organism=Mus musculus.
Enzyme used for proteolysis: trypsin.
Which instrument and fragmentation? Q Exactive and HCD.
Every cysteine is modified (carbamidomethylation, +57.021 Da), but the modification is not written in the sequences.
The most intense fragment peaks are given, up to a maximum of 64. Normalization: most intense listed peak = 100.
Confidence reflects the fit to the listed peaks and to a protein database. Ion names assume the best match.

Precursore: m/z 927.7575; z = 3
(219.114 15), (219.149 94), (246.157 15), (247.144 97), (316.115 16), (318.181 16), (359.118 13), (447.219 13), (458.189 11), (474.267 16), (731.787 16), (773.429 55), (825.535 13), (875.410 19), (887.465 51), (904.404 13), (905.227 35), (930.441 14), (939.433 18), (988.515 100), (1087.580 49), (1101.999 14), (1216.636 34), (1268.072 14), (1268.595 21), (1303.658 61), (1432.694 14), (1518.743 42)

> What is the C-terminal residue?
Arginine, R.

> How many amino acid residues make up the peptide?
Residues: 24.

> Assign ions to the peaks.
246.157 y2 +AR, 474.267 y4 +EV, 773.429 y6 +GK[GG], 887.465 y7 +N, 988.515 y8 +T, 1087.580 y9 +V, 1216.636 y10 +E, 1303.658 y11 +S, 1518.743 y13 +SQ, 875.410 y15^2 +CA, 939.433 y16^2 +Q, 1268.072 y22^2, 247.144 b2 +VF, 318.181 b3 +A, 447.219 b4 +E, 904.404 b8, 930.441 y16-H2O^2, 1101.999 y19-NH3^2, 219.149 a2, 219.114 FA internal, 316.115 AED internal, 359.118 DQD internal, 458.189 DQDV internal

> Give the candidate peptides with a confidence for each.
VFAEDQDVQCASQSEVTNGK[GG]EVAR - 90%

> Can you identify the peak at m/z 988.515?
At m/z 988.515 the ion is y8, which denotes the last 8 residues (TNGKEVAR), charge 1+.